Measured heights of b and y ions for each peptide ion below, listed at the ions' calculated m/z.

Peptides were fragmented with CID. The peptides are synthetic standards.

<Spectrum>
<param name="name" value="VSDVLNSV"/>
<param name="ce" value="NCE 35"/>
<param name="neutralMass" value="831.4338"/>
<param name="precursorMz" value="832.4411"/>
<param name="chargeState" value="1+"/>
<Mz>302.135 319.161 401.203 432.245 514.287 531.314 628.330 646.341 715.362 733.373</Mz>
<rel>200 40 180 250 949 90 839 70 999 60</rel>
<ann>"b(3)" "y(3)" "b(4)" "y(4)" "b(5)" "y(5)" "b(6)" "y(6)" "b(7)" "y(7)"</ann>
</Spectrum>

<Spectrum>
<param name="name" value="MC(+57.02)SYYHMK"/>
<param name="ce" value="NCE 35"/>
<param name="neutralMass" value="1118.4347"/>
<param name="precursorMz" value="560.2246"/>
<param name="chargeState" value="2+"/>
<Mz>278.153 292.078 379.110 414.689 415.212 421.652 487.172 494.704 542.174 578.276 705.237 741.339 828.371 842.296 973.336 988.402</Mz>
<rel>60 250 60 40 100 20 10 280 340 120 20 160 999 130 90 190</rel>
<ann>"y(2)" "b(2)" "b(3)" "y(6)++" "y(3)" "b(6)++" "b(7)++" "y(7)++" "b(4)" "y(4)" "b(5)" "y(5)" "y(6)" "b(6)" "b(7)" "y(7)"</ann>
</Spectrum>

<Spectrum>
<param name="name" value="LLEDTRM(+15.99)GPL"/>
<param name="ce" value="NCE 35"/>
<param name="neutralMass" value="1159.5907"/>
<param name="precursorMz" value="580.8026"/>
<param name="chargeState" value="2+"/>
<Mz>227.175 229.155 286.176 295.160 356.218 403.197 433.212 466.729 467.719 471.245 515.255 524.261 572.293 589.313 690.360 728.394 805.387 875.429 932.451 934.430 1029.503 1047.514</Mz>
<rel>250 150 60 20 100 30 150 70 390 120 350 480 460 140 210 240 589 100 190 999 30 40</rel>
<ann>"b(2)" "y(2)" "y(3)" "y(5)++" "b(3)" "y(7)++" "y(4)" "b(8)++" "y(8)++" "b(4)" "b(9)++" "y(9)++" "b(5)" "y(5)" "y(6)" "b(6)" "y(7)" "b(7)" "b(8)" "y(8)" "b(9)" "y(9)"</ann>
</Spectrum>

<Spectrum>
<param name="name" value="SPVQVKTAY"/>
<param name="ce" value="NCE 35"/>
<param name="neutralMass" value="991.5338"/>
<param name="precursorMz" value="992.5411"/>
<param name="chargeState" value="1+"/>
<Mz>412.219 482.261 511.287 581.329 639.382 709.388 740.430 808.456 811.467</Mz>
<rel>120 110 430 90 270 90 320 40 999</rel>
<ann>"b(4)" "y(4)" "b(5)" "y(5)" "b(6)" "y(6)" "b(7)" "y(7)" "b(8)"</ann>
</Spectrum>

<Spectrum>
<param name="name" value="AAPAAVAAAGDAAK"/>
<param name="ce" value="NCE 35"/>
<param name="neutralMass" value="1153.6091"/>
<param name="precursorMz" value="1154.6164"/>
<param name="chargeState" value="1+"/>
<Mz>382.208 404.214 461.235 481.277 532.273 552.314 603.310 623.351 674.347 694.388 751.410 773.415 844.452 866.437 915.489 937.474 1008.511 1012.542 1083.579</Mz>
<rel>100 20 120 240 240 330 260 390 300 300 100 150 150 350 20 420 240 999 30</rel>
<ann>"b(5)" "y(4)" "y(5)" "b(6)" "y(6)" "b(7)" "y(7)" "b(8)" "y(8)" "b(9)" "b(10)" "y(9)" "y(10)" "b(11)" "y(11)" "b(12)" "b(13)" "y(12)" "y(13)"</ann>
</Spectrum>

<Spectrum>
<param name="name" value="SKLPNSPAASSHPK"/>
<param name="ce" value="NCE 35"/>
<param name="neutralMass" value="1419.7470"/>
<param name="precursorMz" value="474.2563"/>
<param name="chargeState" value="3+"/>
<Mz>216.134 244.166 270.661 278.148 313.666 329.218 349.185 362.703 381.224 397.711 426.271 433.740 441.227 468.257 498.249 540.314 546.775 555.289 589.302 603.317 626.326 627.346 637.828 667.365 697.363 794.416 795.436 866.473 881.448</Mz>
<rel>270 150 30 40 150 190 20 70 60 999 50 130 130 230 30 50 669 410 260 829 420 370 10 20 170 120 130 20 20</rel>
<ann>"b(2)" "y(2)" "b(5)++" "y(5)++" "y(6)++" "b(3)" "y(7)++" "b(7)++" "y(3)" "y(8)++" "b(4)" "b(9)++" "y(9)++" "y(4)" "y(10)++" "b(5)" "y(11)++" "y(5)" "b(12)++" "y(12)++" "y(6)" "b(6)" "b(13)++" "y(13)++" "y(7)" "y(8)" "b(8)" "b(9)" "y(9)"</ann>
</Spectrum>

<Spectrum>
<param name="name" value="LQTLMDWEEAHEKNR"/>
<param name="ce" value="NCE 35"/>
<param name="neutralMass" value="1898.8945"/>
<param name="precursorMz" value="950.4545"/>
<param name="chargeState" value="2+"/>
<Mz>289.162 343.198 417.257 442.223 456.282 546.299 587.322 599.784 657.297 677.808 683.358 702.349 722.817 742.330 754.395 779.359 806.377 829.883 883.438 888.428 893.912 1012.481 1017.471 1146.514 1198.560 1217.551 1313.587 1354.610 1444.627 1483.652 1557.711 1611.747 1658.759 1725.790</Mz>
<rel>30 60 200 60 50 230 40 110 60 20 400 110 110 20 490 220 10 619 460 70 80 390 30 50 999 40 470 140 290 150 70 60 90 30</rel>
<ann>"y(2)" "b(3)" "y(3)" "y(7)++" "b(4)" "y(4)" "b(5)" "y(9)++" "y(10)++" "b(11)++" "y(5)" "b(6)" "y(11)++" "b(12)++" "y(6)" "y(12)++" "b(13)++" "y(13)++" "y(7)" "b(7)" "y(14)++" "y(8)" "b(8)" "b(9)" "y(9)" "b(10)" "y(10)" "b(11)" "y(11)" "b(12)" "y(12)" "b(13)" "y(13)" "b(14)"</ann>
</Spectrum>

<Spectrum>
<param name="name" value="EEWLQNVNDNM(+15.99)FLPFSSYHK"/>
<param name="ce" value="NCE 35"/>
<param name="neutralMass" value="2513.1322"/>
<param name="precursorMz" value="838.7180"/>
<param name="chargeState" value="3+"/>
<Mz>259.092 433.214 445.172 447.235 489.756 534.267 558.256 563.290 621.299 636.808 686.314 693.829 751.343 768.367 800.357 808.364 857.898 865.420 899.426 914.920 978.949 1013.469 1035.491 1125.573 1128.496 1184.521 1242.539 1386.651 1501.678 1536.642 1615.721 1649.726</Mz>
<rel>10 230 40 10 70 30 60 50 90 30 30 70 170 60 100 719 300 250 50 999 819 20 420 20 400 40 10 10 30 10 10 20</rel>
<ann>"b(2)" "y(7)++" "b(3)" "y(3)" "y(8)++" "y(4)" "b(4)" "y(9)++" "y(5)" "y(10)++" "b(5)" "y(11)++" "y(12)++" "y(6)" "b(6)" "y(13)++" "y(14)++" "y(7)" "b(7)" "y(15)++" "y(16)++" "b(8)" "y(17)++" "y(9)" "b(9)" "b(19)++" "b(10)" "y(11)" "y(12)" "b(12)" "y(13)" "b(13)"</ann>
</Spectrum>

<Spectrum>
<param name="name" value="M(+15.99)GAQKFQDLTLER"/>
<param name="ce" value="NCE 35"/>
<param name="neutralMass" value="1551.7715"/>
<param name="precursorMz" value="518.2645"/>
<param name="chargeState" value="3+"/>
<Mz>175.119 205.064 259.650 276.101 304.162 316.192 340.165 373.706 404.160 417.246 437.735 461.708 511.269 518.293 532.255 568.774 575.317 625.316 631.377 639.346 674.865 679.323 703.375 746.404 807.382 874.463 922.409 1021.531</Mz>
<rel>375 312 187 437 437 125 187 62 562 937 312 874 999 62 187 312 375 250 999 999 749 250 937 937 125 125 187 62</rel>
<ann>"y(1)" "b(2)" "y(4)++" "b(3)" "y(2)" "y(5)++" "b(6)++" "y(6)++" "b(4)" "y(3)" "y(7)++" "b(8)++" "y(8)++" "y(4)" "b(5)" "b(10)++" "y(9)++" "b(11)++" "y(5)" "y(10)++" "y(11)++" "b(6)" "y(12)++" "y(6)" "b(7)" "y(7)" "b(8)" "y(8)"</ann>
</Spectrum>

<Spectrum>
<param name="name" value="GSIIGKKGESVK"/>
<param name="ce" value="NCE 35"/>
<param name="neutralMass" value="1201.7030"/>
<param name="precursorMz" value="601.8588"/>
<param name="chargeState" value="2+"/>
<Mz>246.181 258.145 333.213 371.229 388.237 416.748 428.250 435.756 462.256 473.290 479.272 519.277 528.806 529.832 556.345 573.348 647.372 684.440 741.462 775.467 832.489 870.504 945.573 957.536 1056.605 1058.657</Mz>
<rel>30 210 170 90 40 90 40 10 120 609 30 370 230 280 70 120 380 150 30 180 999 210 240 50 270 20</rel>
<ann>"y(2)" "b(3)" "y(3)" "b(4)" "y(7)++" "y(8)++" "b(5)" "b(9)++" "y(4)" "y(9)++" "b(10)++" "y(5)" "b(11)++" "y(10)++" "b(6)" "y(11)++" "y(6)" "b(7)" "b(8)" "y(7)" "y(8)" "b(9)" "y(9)" "b(10)" "b(11)" "y(10)"</ann>
</Spectrum>

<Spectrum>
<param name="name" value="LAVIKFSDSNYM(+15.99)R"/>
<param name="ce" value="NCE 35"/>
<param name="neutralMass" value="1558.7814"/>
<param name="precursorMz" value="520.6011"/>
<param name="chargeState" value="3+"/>
<Mz>185.128 284.197 322.154 397.281 437.755 485.218 582.261 599.261 638.803 686.293 688.337 723.856</Mz>
<rel>100 40 10 10 10 40 50 20 250 30 999 140</rel>
<ann>"b(2)" "b(3)" "y(2)" "b(4)" "b(8)++" "y(3)" "y(9)++" "y(4)" "y(10)++" "y(5)" "y(11)++" "y(12)++"</ann>
</Spectrum>